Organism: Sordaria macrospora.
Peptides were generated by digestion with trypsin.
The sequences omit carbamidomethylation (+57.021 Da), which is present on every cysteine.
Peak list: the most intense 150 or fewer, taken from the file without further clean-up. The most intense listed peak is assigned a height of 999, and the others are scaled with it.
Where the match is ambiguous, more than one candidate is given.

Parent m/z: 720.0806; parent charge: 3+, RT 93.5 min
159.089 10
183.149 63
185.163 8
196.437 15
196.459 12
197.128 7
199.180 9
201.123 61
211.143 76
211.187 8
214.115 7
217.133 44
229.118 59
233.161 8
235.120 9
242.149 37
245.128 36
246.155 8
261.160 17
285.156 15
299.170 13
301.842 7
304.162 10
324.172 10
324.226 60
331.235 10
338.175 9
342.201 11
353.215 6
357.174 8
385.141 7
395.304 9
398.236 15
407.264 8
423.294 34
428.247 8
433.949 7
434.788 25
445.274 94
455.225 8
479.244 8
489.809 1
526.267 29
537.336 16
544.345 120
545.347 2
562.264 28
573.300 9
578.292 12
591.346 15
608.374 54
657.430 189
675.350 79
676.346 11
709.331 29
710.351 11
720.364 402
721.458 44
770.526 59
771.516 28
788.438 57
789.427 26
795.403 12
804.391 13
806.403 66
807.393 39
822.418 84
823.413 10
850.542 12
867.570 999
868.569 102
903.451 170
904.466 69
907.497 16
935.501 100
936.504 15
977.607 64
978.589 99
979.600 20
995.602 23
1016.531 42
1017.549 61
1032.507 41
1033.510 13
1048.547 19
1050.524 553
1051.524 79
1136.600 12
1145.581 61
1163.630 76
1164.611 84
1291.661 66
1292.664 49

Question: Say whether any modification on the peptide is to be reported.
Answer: No reportable modification.

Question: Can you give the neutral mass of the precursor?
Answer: With 1.00728 as the proton mass, (m/z − 1.00728) × 3 = 2157.220 Da.

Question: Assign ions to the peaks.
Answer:
183.149,internal-PL-28
201.123,internal-LD-28
211.143,internal-PL
217.133,a2
229.118,internal-LD
235.120,internal-PH
242.149,internal-LQ
245.128,b2
285.156,internal-VNA
299.170,internal-NAL
324.172,b3-18
324.226,internal-PLL
331.235,y3
342.201,internal-LLD
423.294,internal-PLLV
428.247,y4-17
445.274,y4
479.244,b4
489.809,y9-17^2
544.345,y5
545.347,y5 M+1
562.264,internal-PPHTE
573.300,b10-18^2
578.292,internal-PHTEL
608.374,internal-PLLVNA
657.430,y6
675.350,internal-PPHTEL
709.331,b6
770.526,y7
804.391,b7-18
822.418,b7
850.542,y8-17
867.570,y8
868.569,y8 M+1
935.501,b8
936.504,b8 M+1
978.589,y9-17
979.600,y9-17 M+1
1032.507,b9-18
1033.510,b9-18 M+1
1050.524,b9
1051.524,b9 M+1
1145.581,b10-18
1163.630,b10
1291.661,b11
1292.664,b11 M+1

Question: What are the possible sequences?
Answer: FPPHTELLDLQPLLVNALK
Chance of being right: 99%

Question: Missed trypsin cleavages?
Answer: It has none.